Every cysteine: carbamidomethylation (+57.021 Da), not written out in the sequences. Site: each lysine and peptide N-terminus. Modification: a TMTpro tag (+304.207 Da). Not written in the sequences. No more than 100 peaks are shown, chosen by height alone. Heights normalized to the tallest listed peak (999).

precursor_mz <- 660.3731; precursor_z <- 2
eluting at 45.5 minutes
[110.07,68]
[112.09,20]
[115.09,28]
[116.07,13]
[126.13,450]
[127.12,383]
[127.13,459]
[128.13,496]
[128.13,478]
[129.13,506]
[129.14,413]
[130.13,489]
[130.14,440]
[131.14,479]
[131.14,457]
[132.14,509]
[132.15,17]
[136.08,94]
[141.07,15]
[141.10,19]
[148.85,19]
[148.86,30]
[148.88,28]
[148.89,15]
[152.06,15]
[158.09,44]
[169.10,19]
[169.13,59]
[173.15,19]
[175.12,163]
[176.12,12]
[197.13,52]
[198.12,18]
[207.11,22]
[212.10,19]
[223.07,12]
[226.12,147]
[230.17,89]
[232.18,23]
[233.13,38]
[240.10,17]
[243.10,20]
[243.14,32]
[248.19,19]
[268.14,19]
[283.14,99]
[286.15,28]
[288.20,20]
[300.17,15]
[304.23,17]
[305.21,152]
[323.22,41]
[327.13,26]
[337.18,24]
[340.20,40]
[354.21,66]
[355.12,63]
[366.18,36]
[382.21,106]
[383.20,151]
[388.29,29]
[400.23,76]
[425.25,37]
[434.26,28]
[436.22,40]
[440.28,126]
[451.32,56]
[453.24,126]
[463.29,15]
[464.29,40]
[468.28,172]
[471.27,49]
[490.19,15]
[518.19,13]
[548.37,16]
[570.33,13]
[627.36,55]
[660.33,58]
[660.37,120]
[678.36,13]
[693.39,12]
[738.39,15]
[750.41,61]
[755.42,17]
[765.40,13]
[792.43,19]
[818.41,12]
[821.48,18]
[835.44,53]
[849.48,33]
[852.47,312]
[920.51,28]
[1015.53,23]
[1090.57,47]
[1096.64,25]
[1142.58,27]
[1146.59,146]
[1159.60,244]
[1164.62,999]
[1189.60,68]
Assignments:
175.12 y1 +R
400.23 y3 +PQ
471.27 y4 +A
570.33 y5 +V
627.36 y6 +G
755.42 y7 +Q
852.47 y8 +P
468.28 b1 +Y
693.39 b3 +PQ
750.41 b4 +G
849.48 b5 +V
920.51 b6 +A
158.09 y1-NH3
286.15 y2-NH3
383.20 y3-NH3
738.39 y7-NH3
835.44 y8-NH3
440.28 a1
821.48 a5
660.37 p^2
283.14 int(PQG)
382.21 int(PQGV)
453.24 int(PQGVA)
112.09 immonium R-NH3
136.08 immonium Y
305.21 intact tag
126.13 tag reporter
127.12 tag reporter
127.13 tag reporter
128.13 tag reporter
128.13 tag reporter
129.13 tag reporter
129.14 tag reporter
130.13 tag reporter
130.14 tag reporter
131.14 tag reporter
131.14 tag reporter
132.14 tag reporter
132.15 tag reporter
176.12 y1+i
Best candidate: YPQGVAPQR (prob. 99%)
Modified residues: only the fixed ones
Precursor error: -0.1 ppm
Intensity explained: 71%
Backbone bonds with an ion: 7 of 8
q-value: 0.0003
Species: Mus musculus
Measured neutral mass: 1318.732 Da
Residues the ladder does not order: P7-Q8

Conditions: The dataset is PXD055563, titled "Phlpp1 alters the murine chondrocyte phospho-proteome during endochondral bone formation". Species sampled: Mus musculus. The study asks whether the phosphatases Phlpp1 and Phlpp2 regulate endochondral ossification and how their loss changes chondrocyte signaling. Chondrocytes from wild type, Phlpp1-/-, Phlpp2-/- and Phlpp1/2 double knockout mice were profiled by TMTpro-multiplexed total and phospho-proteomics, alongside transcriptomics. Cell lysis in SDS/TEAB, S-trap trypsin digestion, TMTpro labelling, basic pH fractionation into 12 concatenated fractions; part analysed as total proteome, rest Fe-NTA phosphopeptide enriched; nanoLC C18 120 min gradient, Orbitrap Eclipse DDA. Sample details: material: chondrocytes; extract: total protein (unenriched); fraction: 02. Protein cleavage by trypsin.